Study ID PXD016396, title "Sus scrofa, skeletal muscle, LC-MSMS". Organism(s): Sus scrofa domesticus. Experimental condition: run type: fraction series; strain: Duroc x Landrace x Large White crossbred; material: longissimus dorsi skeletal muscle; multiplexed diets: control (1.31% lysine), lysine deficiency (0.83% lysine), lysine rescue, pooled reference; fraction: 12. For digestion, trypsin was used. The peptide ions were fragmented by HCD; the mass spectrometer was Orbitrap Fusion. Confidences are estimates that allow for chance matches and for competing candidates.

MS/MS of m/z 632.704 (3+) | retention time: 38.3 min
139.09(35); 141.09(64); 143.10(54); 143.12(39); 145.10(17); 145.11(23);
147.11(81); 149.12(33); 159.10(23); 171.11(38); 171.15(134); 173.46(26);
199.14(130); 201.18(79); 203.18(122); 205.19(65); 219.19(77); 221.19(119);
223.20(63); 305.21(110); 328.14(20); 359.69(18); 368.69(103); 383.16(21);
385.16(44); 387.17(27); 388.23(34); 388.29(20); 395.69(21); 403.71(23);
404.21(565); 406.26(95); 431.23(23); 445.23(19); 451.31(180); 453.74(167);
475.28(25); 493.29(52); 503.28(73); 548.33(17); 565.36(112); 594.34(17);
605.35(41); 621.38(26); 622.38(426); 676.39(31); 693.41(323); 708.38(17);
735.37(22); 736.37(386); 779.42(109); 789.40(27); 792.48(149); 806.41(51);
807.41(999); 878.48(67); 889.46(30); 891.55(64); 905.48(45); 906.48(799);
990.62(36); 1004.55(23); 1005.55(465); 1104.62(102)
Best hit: (itraq8)-TSENAVVVVAGNK(itraq8) [0.99]
Modifications: an iTRAQ 8-plex tag on the N-terminus and an iTRAQ 8-plex tag on K13 | Explained intensity: 68% | Bonds covered: 11 of 12 | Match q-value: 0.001 | Neutral mass: 1895.090 Da | Stretches of unproven order: E3-N4
Fragment matches:
y1: 451.31
y2: 565.36
y3: 622.38
y4: 693.41
y5: 792.48
y6: 891.55
y7: 990.62
b1: 406.26
b2: 493.29
b4: 736.37
b5: 807.41
b6: 906.48
b7: 1005.55
b8: 1104.62
y2-NH3: 548.33
y3-NH3: 605.35
y4-NH3: 676.39
y5-NH3++: 388.23
b2-H2O: 475.28
b5-H2O: 789.40
b6-NH3: 889.46
a3: 594.34
a4: 708.38
a5: 779.42
a6: 878.48
int(AV-CO): 143.12
int(AV): 171.11
int(VV-CO): 171.15
int(VV): 199.14